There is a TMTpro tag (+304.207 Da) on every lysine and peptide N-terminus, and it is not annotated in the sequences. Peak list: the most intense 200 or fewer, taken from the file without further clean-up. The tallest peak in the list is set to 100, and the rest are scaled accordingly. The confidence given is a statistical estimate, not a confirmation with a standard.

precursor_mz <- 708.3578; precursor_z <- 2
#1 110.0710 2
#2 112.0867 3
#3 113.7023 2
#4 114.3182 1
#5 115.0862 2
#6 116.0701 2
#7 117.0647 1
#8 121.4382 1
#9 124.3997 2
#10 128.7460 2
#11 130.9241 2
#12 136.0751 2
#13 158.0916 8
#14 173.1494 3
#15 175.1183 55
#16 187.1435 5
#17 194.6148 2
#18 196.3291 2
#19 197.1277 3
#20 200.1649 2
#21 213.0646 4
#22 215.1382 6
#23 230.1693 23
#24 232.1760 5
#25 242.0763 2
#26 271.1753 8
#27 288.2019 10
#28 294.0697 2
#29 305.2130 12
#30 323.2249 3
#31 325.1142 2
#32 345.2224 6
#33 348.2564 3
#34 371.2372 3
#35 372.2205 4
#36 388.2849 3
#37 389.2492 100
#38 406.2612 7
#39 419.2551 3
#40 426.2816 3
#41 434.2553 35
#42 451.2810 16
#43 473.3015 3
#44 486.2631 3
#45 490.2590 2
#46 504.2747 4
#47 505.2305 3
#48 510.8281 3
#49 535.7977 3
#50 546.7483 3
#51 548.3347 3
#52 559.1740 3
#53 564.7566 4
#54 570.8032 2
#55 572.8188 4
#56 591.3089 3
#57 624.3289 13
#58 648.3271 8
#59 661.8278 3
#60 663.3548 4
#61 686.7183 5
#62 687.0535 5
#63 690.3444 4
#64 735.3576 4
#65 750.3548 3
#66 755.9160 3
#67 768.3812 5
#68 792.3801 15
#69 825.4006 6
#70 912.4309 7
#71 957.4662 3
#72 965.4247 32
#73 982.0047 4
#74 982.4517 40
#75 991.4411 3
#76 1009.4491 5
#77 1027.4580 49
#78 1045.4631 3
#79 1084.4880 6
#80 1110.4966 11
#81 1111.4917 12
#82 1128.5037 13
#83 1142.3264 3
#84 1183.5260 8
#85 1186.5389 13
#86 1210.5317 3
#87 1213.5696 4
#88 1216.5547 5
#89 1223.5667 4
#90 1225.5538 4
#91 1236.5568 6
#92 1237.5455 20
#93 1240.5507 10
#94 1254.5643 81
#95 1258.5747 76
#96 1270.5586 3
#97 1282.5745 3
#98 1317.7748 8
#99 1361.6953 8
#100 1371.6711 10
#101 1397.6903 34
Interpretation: EW[+3.9949]GSGSDTLR
Confidence in the match: 90%
Modifications: oxidation to kynurenine on W2
Precursor mass error: -0.2 ppm
Explained intensity: 51%
Bonds covered: 9 of 9
Species: Mus musculus
Stretches of unproven order: none
Annotated peaks:
mz,ion
112.0867,immonium R-NH3
158.0916,y1-NH3
175.1183,y1
187.1435,internal TL-CO
197.1277,internal TL-H2O
215.1382,internal TL
271.1753,y2-NH3
288.2019,y2
305.2130,cleaved tag
371.2372,y3-H2O
372.2205,y3-NH3
389.2492,y3
406.2612,a1
434.2553,b1
486.2631,y4-H2O
504.2747,y4
591.3089,y5
624.3289,b2
648.3271,y6
735.3576,y7
768.3812,b4
792.3801,y8
825.4006,b5
912.4309,b6
965.4247,y9-NH3
982.4517,y9
1009.4491,b7-H2O
1027.4580,b7
1110.4966,b8-H2O
1111.4917,b8-H2O iso1
1128.5037,b8
1223.5667,b9-H2O

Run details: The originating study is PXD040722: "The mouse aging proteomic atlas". The sample was sourced from Mus musculus. The sample: strain: C57BL/6J; genotype: wild type; mixed in run: ages 6, 15, 24 and 30 months. Peptides were generated by digestion with trypsin. The data come from Orbitrap Fusion Lumos.